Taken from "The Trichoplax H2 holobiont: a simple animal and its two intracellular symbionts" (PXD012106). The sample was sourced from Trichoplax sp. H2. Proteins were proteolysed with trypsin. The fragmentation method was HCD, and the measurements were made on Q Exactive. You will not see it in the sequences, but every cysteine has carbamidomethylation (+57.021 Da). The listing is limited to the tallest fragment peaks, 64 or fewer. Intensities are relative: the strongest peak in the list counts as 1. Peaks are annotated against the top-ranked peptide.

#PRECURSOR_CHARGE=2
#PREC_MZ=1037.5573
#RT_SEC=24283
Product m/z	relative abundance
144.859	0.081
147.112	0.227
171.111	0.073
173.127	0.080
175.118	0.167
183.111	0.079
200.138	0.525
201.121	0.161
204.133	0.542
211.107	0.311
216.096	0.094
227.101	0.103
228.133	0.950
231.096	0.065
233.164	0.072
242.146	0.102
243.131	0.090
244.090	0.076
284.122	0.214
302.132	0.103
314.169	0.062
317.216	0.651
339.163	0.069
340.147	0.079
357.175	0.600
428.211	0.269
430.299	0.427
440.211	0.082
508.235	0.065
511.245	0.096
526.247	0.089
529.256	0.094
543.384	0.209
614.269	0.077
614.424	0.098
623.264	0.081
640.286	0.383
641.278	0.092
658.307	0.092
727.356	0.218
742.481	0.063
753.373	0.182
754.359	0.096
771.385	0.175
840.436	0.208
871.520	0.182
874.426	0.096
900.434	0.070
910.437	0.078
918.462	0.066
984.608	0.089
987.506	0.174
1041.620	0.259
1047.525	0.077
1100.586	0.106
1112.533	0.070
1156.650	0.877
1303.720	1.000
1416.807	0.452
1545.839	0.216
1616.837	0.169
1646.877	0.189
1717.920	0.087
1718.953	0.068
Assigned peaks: y(1) +K = 147.112; y(2) +G = 204.133; y(3) +L = 317.216; y(4) +I = 430.299; y(5) +L = 543.384; y(6) +A = 614.424; y(7) +Q = 742.481; y(8) +E = 871.520; y(9) +I = 984.608; y(10) +G = 1041.620; y(11) +N(+0.98) = 1156.650; y(12) +F = 1303.720; y(13) +L = 1416.807; y(14) +E = 1545.839; y(15) +T = 1646.877; y(16) +A = 1717.920; b(2) +NL = 228.133; b(3) +E = 357.175; b(4) +A = 428.211; b(5) +T = 529.256; b(6) +E = 658.307; b(7) +L = 771.385; b(8) +F = 918.462; b(2)-NH3 = 211.107; b(3)-H2O = 339.163; b(3)-NH3 = 340.147; b(5)-H2O = 511.245; b(6)-H2O = 640.286; b(6)-NH3 = 641.278; b(7)-H2O = 753.373; b(7)-NH3 = 754.359; b(8)-H2O = 900.434; a(2) = 200.138; internal GI = 171.111; internal TE = 231.096; internal LE = 243.131; internal EAT-H2O = 284.122; internal EAT = 302.132; internal LEA = 314.169
Possible identities:
- NLEATELFN(+0.98)GIEQALILGK (99%)
Modified residues: deamidation on N9
Calculated mass: 2073.0994 Da
Precursor mass error: +0.3 ppm
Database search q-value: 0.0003
Order not fixed by the main ion series: N1-L2